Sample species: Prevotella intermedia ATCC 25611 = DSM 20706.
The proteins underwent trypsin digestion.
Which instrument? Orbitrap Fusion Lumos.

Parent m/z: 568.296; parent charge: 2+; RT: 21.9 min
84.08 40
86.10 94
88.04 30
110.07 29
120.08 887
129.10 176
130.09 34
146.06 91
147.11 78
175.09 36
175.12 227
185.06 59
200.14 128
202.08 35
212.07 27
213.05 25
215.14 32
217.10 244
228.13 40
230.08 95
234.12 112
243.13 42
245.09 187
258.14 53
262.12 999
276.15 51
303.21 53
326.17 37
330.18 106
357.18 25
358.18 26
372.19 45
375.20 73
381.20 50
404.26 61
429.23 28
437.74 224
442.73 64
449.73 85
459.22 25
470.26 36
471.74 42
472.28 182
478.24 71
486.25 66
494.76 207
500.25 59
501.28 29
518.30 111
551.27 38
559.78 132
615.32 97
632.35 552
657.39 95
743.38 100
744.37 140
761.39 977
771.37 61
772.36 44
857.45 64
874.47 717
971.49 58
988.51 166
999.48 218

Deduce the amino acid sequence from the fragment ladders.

The 2+ precursor ion, m/z 568.296, has neutral mass 1134.577 Da.

Series: y; read from: C-terminus; start: water plus a proton (19.018):
y1 175.12: +156.10 = R
y2 303.21: +128.09 = K
y3 404.26: +101.05 = T
y4 518.30: +114.04 = N
y5 632.35: +114.05 = N
y6 761.39: +129.04 = E
y7 874.47: +113.08 = L/I
y8 988.51: +114.04 = N
Gap between the last y ion and the whole peptide (MH+): 147.07 = F

b-ion ladder, read starting at the N-terminus, from a single proton (1.007):
b2 262.12: +261.11 = possibly F + N (order not shown)
b3 375.20: +113.08 = L/I

The spectrum matches FNIENNTKR, whose calculated mass is 1134.578 Da. The steps do not tell L from I, so the letters chosen there are not shown by the ladders.

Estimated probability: 0.99
Peak assignments: [(175.12, "y1 +R"), (303.21, "y2 +K"), (404.26, "y3 +T"), (518.30, "y4 +N"), (632.35, "y5 +N"), (761.39, "y6 +E"), (381.20, "y6^2"), (874.47, "y7 +I"), (437.74, "y7^2"), (988.51, "y8 +N"), (494.76, "y8^2"), (262.12, "b2 +FN"), (375.20, "b3 +I"), (501.28, "y4-NH3"), (615.32, "y5-NH3"), (743.38, "y6-H2O"), (744.37, "y6-NH3"), (372.19, "y6-H2O^2"), (857.45, "y7-NH3"), (429.23, "y7-NH3^2"), (971.49, "y8-NH3"), (486.25, "y8-NH3^2"), (245.09, "b2-NH3"), (358.18, "b3-NH3"), (234.12, "a2"), (559.78, "prec-NH3^2"), (200.14, "internal NI-CO"), (215.14, "internal IE-CO"), (228.13, "internal NI"), (243.13, "internal IE"), (357.18, "internal NIE"), (84.08, "imm. K-NH3"), (86.10, "imm. L/I"), (120.08, "imm. F")]